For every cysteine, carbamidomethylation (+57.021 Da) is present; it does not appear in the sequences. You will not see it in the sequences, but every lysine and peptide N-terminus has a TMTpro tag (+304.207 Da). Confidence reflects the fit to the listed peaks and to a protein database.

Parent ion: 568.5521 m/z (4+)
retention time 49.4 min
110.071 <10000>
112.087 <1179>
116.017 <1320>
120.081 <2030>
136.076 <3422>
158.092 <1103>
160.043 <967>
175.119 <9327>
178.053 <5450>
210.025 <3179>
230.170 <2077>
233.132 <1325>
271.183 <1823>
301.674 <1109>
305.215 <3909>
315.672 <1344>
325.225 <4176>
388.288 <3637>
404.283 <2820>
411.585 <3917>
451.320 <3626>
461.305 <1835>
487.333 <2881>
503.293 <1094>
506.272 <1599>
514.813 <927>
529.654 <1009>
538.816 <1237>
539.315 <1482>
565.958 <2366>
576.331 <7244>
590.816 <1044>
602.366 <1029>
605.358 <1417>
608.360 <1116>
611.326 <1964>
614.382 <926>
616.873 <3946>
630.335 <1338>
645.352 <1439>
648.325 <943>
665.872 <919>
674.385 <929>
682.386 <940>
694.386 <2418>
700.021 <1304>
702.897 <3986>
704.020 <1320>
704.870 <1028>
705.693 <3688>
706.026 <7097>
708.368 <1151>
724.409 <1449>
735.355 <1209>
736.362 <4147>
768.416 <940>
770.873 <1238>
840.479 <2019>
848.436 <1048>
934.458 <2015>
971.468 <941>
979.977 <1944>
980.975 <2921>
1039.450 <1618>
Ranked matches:
* VGDCMGDSGDKPLRR: 99%
Modifications: only the fixed ones; Calculated mass: 2270.1757 Da; Mass error: +1.6 ppm; Matched intensity: 45%; Bonds covered: 10 of 14; Taxon: Mus musculus
Fragment matches:
110.071 <10000> <unknown>
112.087 <1179> <immonium R-NH3>
116.017 <1320> <unknown>
120.081 <2030> <unknown>
136.076 <3422> <unknown>
158.092 <1103> <y1-NH3>
160.043 <967> <unknown>
175.119 <9327> <y1>
178.053 <5450> <unknown>
210.025 <3179> <unknown>
230.170 <2077> <unknown>
233.132 <1325> <unknown>
271.183 <1823> <y4++>
301.674 <1109> <unknown>
305.215 <3909> <whole tag>
315.672 <1344> <unknown>
325.225 <4176> <y5+++>
388.288 <3637> <unknown>
404.283 <2820> <b1>
411.585 <3917> <y8+++>
451.320 <3626> <unknown>
461.305 <1835> <b2>
487.333 <2881> <y5++>
503.293 <1094> <unknown>
506.272 <1599> <unknown>
514.813 <927> <unknown>
529.654 <1009> <unknown>
538.816 <1237> <unknown>
539.315 <1482> <unknown>
565.958 <2366> <y12+++>
576.331 <7244> <b3>
590.816 <1044> <unknown>
602.366 <1029> <unknown>
605.358 <1417> <GDK internal>
608.360 <1116> <y8-NH3++>
611.326 <1964> <unknown>
614.382 <926> <unknown>
616.873 <3946> <y8++>
630.335 <1338> <unknown>
645.352 <1439> <unknown>
648.325 <943> <unknown>
665.872 <919> <y9-NH3++>
674.385 <929> <y9++>
682.386 <940> <unknown>
694.386 <2418> <y10-NH3++>
700.021 <1304> <unknown>
702.897 <3986> <y10++>
704.020 <1320> <unknown>
704.870 <1028> <unknown>
705.693 <3688> <unknown>
706.026 <7097> <unknown>
708.368 <1151> <a4>
724.409 <1449> <unknown>
735.355 <1209> <unknown>
736.362 <4147> <b4>
768.416 <940> <y11++>
770.873 <1238> <unknown>
840.479 <2019> <unknown>
848.436 <1048> <y12++>
934.458 <2015> <y14++>
971.468 <941> <unknown>
979.977 <1944> <unknown>
980.975 <2921> <unknown>
1039.450 <1618> <b7>

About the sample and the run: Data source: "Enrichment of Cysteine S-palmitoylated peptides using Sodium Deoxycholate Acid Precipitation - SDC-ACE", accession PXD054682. Species listed for the study: Acyrthosiphon pisum and Mus musculus. Sample details: material: tissue membrane protein fraction (pooled TMT mix of six tissues); tmt channels: kidney, heart, brain, liver, brown adipose tissue, white adipose tissue (2 replicates each), tissue mixture; extract: SDC-ACE enriched de-palmitoylated peptides; method: TMTpro labelling, high pH RP fractionation, Orbitrap Exploris 480, HCD; fraction: high pH fraction 04. The peptides result from digestion with trypsin. Ions fragmented via HCD.